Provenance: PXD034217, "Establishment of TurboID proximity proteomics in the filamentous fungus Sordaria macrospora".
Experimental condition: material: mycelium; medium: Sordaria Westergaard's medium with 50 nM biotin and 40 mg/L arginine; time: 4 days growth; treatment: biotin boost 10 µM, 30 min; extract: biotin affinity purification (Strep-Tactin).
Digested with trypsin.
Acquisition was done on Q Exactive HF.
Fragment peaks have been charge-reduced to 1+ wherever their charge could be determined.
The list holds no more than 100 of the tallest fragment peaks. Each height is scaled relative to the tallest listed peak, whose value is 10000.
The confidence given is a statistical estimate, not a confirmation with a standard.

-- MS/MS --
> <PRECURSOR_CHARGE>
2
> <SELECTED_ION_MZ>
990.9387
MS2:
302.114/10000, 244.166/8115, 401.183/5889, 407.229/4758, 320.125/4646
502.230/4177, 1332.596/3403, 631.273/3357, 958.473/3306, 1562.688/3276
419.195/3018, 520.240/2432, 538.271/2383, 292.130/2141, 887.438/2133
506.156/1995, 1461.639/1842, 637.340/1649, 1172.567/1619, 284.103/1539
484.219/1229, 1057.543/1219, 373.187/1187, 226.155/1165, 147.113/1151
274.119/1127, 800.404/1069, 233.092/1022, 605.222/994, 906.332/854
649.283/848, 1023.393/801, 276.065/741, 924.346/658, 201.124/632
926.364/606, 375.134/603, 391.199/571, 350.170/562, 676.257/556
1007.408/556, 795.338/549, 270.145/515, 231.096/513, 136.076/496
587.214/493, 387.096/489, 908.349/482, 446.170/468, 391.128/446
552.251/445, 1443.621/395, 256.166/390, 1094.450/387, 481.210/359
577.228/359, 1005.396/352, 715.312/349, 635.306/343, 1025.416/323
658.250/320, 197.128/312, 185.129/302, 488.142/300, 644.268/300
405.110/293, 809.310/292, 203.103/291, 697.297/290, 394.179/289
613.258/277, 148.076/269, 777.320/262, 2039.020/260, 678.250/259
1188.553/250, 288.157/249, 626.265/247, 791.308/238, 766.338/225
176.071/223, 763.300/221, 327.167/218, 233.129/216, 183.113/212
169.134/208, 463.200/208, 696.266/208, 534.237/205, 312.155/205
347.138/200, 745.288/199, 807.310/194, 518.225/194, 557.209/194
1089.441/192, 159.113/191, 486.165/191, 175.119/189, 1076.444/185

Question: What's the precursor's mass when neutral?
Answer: 1979.863 Da, where the mass equals 2 times (m/z − 1.00728).

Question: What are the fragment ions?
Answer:
147.113 y(1)
244.166 y(2)
407.229 y(3)
538.271 y(4)
637.340 y(5)
800.404 y(6)
887.438 y(7)
958.473 y(8)
1057.543 y(9)
1172.567 y(10)
1332.596 y(11)
1461.639 y(12)
1562.688 y(13)
176.071 b(1)
233.092 b(2)
320.125 b(3)
419.195 b(4)
520.240 b(5)
649.283 b(6)
809.310 b(7)
924.346 b(8)
1094.450 b(10)
1443.621 b(13)
226.155 y(2)-H2O
302.114 b(3)-H2O
401.183 b(4)-H2O
502.230 b(5)-H2O
631.273 b(6)-H2O
791.308 b(7)-H2O
906.332 b(8)-H2O
1005.396 b(9)-H2O
1076.444 b(10)-H2O
148.076 a(1)
292.130 a(3)
391.199 a(4)
183.113 int. VT-H2O
201.124 int. VT
203.103 int. TE-CO
231.096 int. TE
270.145 int. SVT-H2O
276.065 int. C[Carbamidomethyl]D
288.157 int. SVT
350.170 int. SYV
375.134 int. C[Carbamidomethyl]DV
387.096 int. EC[Carbamidomethyl]D-H2O
391.128 int. TEC[Carbamidomethyl]
394.179 int. YVM
405.110 int. EC[Carbamidomethyl]D
446.170 int. C[Carbamidomethyl]DVA
481.210 int. SYVM
506.156 int. TEC[Carbamidomethyl]D
136.076 Y immonium

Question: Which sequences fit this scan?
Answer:
- [Formyl]-FGSVTEC[Carbamidomethyl]DVASYVMYPK, high, 85%
- anything else, very low, 15%